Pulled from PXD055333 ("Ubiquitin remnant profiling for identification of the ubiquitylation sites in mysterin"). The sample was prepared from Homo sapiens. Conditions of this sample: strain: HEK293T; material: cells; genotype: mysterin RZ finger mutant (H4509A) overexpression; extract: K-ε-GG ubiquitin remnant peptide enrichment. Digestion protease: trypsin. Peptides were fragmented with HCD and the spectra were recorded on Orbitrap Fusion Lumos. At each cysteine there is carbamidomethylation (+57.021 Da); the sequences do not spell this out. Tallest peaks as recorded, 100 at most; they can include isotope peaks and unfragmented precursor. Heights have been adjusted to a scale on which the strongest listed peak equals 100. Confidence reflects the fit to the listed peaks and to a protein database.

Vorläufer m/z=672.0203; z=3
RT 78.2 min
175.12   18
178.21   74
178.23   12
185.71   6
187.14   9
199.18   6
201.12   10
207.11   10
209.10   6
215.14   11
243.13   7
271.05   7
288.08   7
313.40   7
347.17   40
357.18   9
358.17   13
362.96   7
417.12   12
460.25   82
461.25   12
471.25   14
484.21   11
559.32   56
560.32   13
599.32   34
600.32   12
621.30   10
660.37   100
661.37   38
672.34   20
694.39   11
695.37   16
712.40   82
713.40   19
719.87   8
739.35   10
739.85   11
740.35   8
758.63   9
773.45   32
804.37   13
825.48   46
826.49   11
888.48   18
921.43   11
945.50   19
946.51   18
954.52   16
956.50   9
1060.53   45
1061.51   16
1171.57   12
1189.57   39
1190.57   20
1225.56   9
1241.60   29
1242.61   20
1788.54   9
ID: K[GG]DLQLLEDGDLTVIGDR
Chance of being right: 99%
Alternative assignments: none close
Molecular formula: C85H144N24O32; Calculated monoisotopic mass: 2013.0378 Da; Mass error: +0.6 ppm; Backbone bonds with an ion: 14 of 16
Annotation: y1 175.12, internal LT-CO 187.14, internal TV 201.12, internal LT 215.14, internal LE 243.13, internal DGD 288.08, y3 347.17, internal DLQ 357.18, b2 358.17, internal EDGD 417.12, y4 460.25, y4 isotope 461.25, b3 471.25, y5 559.32, y5 isotope 560.32, b4 599.32, b4 isotope 600.32, y6 660.37, y6 isotope 661.37, b5-H2O 694.39, b5-NH3 695.37, b5 712.40, b5 isotope 713.40, y7 773.45, b6 825.48, b6 isotope 826.49, y8 888.48, y9 945.50, y9 isotope 946.51, y10 1060.53, y11-H2O 1171.57, y11 1189.57, y11 isotope 1190.57, b10 1241.60, b10 isotope 1242.61